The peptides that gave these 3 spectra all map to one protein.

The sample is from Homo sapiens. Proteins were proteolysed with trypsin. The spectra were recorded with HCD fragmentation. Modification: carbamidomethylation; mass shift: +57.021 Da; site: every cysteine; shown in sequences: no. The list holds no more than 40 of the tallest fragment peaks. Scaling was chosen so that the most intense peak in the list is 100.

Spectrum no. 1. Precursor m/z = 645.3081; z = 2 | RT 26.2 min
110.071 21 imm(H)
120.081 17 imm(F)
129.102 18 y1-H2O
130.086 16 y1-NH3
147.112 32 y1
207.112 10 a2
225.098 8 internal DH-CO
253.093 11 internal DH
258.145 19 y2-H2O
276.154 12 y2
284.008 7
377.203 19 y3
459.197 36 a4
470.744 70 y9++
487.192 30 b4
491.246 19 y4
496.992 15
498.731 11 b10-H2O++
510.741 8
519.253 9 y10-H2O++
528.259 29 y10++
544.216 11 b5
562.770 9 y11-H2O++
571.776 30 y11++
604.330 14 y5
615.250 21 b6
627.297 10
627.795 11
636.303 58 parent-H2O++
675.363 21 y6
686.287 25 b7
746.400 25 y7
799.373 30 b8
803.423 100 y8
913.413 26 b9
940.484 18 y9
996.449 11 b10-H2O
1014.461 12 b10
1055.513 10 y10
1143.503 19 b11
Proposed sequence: FSDHGAALNTEK - very strong

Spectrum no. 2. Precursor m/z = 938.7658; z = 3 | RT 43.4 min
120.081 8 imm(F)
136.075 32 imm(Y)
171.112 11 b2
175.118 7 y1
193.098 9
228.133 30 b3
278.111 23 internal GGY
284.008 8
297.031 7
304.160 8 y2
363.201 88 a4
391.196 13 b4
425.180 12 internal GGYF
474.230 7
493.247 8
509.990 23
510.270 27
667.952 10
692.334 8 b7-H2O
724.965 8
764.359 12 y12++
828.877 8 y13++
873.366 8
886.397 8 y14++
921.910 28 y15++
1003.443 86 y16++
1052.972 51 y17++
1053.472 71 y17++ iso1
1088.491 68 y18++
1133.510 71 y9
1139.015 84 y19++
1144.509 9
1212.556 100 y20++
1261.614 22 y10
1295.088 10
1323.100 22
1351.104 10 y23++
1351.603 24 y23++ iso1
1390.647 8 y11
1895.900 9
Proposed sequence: LGGYFTAVYADEHEKPTLMEEEER - very strong

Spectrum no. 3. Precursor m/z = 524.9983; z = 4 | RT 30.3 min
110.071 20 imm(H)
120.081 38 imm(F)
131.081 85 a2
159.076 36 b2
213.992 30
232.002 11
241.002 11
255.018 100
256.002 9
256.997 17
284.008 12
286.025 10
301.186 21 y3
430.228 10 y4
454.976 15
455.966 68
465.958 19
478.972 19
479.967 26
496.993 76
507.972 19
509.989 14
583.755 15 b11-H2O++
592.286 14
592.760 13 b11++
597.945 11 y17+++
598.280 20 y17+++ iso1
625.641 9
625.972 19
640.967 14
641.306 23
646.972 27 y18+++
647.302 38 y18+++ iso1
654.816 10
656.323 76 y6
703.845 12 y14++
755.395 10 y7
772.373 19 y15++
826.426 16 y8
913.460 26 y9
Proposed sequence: SAFTM(ox)HVEAGHSAVPEEGPK - very strong

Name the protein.
Zinc finger protein 462 (ZNF462, Q96JM2).